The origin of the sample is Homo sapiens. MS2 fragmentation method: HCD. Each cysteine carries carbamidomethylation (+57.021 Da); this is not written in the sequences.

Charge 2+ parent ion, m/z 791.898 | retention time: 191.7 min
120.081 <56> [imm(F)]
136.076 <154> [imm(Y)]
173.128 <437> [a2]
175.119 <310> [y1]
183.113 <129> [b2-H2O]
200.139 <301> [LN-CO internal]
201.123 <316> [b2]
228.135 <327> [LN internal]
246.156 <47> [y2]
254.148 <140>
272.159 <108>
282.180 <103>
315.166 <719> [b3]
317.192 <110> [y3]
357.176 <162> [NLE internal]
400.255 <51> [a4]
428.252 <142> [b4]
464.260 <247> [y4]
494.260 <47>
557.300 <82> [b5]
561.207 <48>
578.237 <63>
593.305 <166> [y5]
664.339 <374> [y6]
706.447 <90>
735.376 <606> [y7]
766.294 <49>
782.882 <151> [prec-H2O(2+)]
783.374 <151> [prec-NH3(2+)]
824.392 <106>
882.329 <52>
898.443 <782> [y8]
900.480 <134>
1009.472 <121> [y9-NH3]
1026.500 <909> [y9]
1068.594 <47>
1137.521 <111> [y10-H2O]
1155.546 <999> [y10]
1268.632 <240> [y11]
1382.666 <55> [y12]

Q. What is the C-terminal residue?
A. It is arginine (R).

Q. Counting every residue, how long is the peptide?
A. The peptide is 14 residues long.

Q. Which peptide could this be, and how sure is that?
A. SLNLEQYAAEFAAR
Confidence in the match: confident

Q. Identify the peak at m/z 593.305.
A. The ion observed at m/z 593.305 is y5. It represents the last 5 residues (EFAAR), charge 1+.

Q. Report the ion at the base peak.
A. The signal at m/z 1155.546 is annotated y10: the last 10 residues (EQYAAEFAAR), charge 1+.

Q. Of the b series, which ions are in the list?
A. b2, b3, b4 and b5.